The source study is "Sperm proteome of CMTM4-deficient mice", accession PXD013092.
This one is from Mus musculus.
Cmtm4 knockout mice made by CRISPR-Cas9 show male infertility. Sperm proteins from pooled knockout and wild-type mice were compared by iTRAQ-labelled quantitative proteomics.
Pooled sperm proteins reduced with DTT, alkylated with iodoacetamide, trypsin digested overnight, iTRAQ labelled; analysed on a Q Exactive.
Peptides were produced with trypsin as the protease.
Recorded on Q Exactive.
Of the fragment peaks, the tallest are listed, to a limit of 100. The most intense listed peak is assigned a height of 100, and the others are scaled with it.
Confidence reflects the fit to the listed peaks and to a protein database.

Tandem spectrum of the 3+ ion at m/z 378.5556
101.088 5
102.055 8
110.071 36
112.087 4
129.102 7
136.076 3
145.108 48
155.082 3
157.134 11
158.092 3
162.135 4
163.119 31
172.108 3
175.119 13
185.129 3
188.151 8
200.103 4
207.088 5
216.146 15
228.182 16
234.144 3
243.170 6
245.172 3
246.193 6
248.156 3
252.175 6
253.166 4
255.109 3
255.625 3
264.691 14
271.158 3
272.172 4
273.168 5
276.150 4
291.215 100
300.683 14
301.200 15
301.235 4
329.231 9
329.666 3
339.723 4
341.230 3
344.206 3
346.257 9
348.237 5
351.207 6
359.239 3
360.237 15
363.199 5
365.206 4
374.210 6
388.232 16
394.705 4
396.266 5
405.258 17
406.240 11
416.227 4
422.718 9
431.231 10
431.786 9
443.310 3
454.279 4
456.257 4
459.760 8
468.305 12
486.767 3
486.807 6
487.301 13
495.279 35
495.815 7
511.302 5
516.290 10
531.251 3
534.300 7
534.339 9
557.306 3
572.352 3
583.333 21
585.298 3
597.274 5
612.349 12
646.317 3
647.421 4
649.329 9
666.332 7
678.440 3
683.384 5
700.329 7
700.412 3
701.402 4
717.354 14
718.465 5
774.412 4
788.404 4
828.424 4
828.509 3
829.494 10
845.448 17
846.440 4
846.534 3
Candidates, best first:
1) [+144.1021]-ALRDENK[+144.1021] - 99%
Calculated monoisotopic mass: 1132.6444 Da
Bond coverage: 6 of 6
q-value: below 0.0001
Stretches of unproven order: none
Peak assignments:
- imm E, 102.055
- imm R-17, 112.087
- cleaved tag, 145.108
- a1, 188.151
- b1, 216.146
- b3^2, 243.170
- y1, 291.215
- b4^2, 300.683
- a2, 301.235
- b2, 329.231
- b5^2, 365.206
- y2-17, 388.232
- y5-17^2, 394.705
- y2, 405.258
- y6^2, 459.760
- b3-17, 468.305
- y3-18, 516.290
- y3, 534.300
- b4-17, 583.333
- y4, 649.329
- y5-17, 788.404